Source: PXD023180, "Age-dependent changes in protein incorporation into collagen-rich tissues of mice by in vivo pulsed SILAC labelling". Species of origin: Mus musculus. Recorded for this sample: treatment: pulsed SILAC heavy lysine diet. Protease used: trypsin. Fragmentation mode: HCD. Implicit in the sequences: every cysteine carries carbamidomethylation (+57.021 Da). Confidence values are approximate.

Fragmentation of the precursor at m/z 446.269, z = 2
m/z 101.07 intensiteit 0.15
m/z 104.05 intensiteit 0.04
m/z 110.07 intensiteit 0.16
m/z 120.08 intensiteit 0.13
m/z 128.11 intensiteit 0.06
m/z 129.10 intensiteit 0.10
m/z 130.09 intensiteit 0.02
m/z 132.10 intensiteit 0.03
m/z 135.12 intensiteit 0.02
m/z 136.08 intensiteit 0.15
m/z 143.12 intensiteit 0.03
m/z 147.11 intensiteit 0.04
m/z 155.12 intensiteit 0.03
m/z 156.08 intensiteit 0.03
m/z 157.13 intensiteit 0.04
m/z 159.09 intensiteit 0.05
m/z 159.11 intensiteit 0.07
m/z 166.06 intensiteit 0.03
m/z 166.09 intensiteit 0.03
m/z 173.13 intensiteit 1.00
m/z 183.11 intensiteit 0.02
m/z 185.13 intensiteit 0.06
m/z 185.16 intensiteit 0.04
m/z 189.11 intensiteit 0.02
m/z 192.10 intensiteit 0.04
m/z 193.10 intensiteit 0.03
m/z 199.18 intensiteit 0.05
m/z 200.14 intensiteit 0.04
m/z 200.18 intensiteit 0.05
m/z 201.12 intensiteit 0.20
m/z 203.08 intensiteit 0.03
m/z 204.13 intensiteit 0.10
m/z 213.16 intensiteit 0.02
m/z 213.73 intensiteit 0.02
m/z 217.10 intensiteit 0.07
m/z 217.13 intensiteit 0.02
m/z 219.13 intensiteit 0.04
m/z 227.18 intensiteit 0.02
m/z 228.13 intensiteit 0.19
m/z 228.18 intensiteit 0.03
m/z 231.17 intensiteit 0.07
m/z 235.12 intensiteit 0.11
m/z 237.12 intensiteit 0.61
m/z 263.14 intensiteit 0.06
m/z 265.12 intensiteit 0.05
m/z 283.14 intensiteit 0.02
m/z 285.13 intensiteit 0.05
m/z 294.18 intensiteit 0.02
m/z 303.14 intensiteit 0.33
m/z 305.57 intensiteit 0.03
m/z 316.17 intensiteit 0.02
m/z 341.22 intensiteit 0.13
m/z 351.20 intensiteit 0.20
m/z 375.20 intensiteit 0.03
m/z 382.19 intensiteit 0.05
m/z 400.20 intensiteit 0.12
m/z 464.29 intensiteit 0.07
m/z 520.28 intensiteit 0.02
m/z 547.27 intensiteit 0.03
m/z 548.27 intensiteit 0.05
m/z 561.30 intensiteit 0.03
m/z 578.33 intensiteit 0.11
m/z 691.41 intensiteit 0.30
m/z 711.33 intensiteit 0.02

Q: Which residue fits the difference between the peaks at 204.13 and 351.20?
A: Subtraction gives 147.07, which matches the residue mass of phenylalanine (F) (147.07).

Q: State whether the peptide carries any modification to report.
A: No modification to report.

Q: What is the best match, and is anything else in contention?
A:
  TVINLFGK (0.99)

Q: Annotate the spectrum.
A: 120.08 [immonium F]; 129.10 [y1-H2O]; 130.09 [y1-NH3]; 147.11 [y1]; 173.13 [a2]; 183.11 [b2-H2O]; 201.12 [b2]; 204.13 [y2]; 341.22 [int(INL)]; 351.20 [y3]; 375.20 [int(NLF)]; 464.29 [y4]; 561.30 [y5-NH3]; 578.33 [y5]; 691.41 [y6]

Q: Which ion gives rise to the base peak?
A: mz=173.13; ion=a2; description=the first 2 residues (TV), charge 1+, minus CO

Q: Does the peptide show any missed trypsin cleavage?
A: No, none.